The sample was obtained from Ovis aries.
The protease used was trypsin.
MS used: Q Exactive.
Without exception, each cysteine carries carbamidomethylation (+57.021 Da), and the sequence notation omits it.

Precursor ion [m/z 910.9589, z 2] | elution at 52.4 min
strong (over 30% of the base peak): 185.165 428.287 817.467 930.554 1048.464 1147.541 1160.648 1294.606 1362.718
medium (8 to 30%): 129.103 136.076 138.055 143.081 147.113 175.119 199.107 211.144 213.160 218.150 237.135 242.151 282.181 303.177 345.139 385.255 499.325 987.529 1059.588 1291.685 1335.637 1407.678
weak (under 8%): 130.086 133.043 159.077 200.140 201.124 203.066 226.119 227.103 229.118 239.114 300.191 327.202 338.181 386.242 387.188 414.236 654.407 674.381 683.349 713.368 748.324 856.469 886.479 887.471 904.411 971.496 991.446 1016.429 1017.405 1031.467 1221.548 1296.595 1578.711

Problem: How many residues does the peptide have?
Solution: Number of residues: 19.

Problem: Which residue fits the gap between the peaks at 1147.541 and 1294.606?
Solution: For a gap of 147.065, the match is phenylalanine (F), with residue mass 147.068.

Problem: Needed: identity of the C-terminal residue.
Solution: Arginine, R.

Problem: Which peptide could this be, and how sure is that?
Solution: DKGILFVGSGVSGGEDGAR, almost certain

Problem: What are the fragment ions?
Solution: y1 = 175.119 | b2-18 = 226.119 | b2-17 = 227.103 | y3 = 303.177 | a4 = 386.242 | b4 = 414.236 | b6 = 674.381 | y8 = 748.324 | y10 = 904.411 | y11 = 991.446 | y12 = 1048.464 | y13 = 1147.541 | b12 = 1160.648 | y14 = 1294.606 | y15 = 1407.678
Further peaks fit a co-eluting peptide: AASDIAMTELPPTHPIR, charge 2, m/z 910.47; its peaks: b2 = 143.081 | b4 = 345.139 | y3 = 385.255 | y7 = 817.467 | y8 = 930.554 | y11 = 1291.685 | y12 = 1362.718